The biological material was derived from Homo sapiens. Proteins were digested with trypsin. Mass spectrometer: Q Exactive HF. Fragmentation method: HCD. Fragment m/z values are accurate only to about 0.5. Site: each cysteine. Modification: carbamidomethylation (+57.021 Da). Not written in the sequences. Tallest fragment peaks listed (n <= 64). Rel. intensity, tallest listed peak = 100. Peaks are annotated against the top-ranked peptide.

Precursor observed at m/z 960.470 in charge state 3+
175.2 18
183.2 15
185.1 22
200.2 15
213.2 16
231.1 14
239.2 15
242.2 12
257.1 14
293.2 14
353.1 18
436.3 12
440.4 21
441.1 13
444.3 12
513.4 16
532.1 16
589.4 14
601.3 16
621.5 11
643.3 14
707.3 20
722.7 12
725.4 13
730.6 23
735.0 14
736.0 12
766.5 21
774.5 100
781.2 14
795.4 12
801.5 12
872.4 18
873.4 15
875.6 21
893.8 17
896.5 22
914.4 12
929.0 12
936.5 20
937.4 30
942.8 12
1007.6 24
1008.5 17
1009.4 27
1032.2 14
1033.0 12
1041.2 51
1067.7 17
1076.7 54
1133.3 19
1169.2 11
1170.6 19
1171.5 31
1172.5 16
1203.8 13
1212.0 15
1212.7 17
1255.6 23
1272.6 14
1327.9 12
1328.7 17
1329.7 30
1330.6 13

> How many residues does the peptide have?
Residues: 28.

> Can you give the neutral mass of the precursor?
Computed: 2878.388 Da. Method: (m/z − 1.00728) × 3.

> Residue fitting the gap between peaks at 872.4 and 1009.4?
That is a gap of 137.0, so it matches histidine (H) (residue mass 137.1).

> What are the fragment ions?
mz,ion
175.2,y1 +R
872.4,y8
1009.4,y9 +H
774.5,y14 2+
875.6,y16 2+ +SD
1041.2,y19 2+ +PFS
1076.7,y20 2+ +A
1133.3,y21 2+ +I
1212.0,y23 2+ +SA
1255.6,y24 2+ +S
200.2,b2 +QA
257.1,b3 +G
896.5,b10
239.2,b3-H2O
353.1,b4-NH3

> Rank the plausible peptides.
QAGLSSAIAPFSSDSPRPTHPSPQSSNR
Conf.: secure

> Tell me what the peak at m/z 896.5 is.
m/z 896.5 is due to b10, that is, the first 10 residues (QAGLSSAIAP), charge 1+.

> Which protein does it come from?
Calmodulin-regulated spectrin-associated protein 2 (CAMSAP2, Q08AD1), residues 949 to 976.